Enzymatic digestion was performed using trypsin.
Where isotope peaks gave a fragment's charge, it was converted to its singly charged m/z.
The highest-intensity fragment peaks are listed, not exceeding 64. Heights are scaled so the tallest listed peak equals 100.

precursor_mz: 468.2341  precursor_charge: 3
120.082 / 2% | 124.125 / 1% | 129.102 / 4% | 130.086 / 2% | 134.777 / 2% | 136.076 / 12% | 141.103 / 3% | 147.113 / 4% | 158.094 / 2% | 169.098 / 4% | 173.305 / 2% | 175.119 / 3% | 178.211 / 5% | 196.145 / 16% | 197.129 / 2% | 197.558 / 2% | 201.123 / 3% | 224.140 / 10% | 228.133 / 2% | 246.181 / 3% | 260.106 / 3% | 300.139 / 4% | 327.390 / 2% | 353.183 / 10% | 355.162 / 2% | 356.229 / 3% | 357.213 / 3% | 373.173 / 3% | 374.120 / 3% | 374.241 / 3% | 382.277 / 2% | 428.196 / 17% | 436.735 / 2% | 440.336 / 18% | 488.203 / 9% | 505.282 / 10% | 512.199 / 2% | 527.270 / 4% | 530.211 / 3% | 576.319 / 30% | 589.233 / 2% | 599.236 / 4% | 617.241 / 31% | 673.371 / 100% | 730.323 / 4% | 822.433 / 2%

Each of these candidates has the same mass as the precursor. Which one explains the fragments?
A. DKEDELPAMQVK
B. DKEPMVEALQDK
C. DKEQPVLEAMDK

Answer: A

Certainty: 0.99
Identified fragments:
y6: 673.371
b5: 617.241
y5: 576.319
internal PAMQ: 428.196
y4: 505.282
b4: 488.203
b5-18: 599.236
internal PA: 169.098
y1-18: 129.102
internal PAM: 300.139
b6: 730.323
y1: 147.113
internal PAMQV: 527.270
y3-17: 357.213
y2: 246.181
y3: 374.241
y3-18: 356.229
internal EDE: 374.120
internal MQ: 260.106
internal PA-28: 141.103
b3: 373.173
b3-18: 355.162
internal QV: 228.133
y1-17: 130.086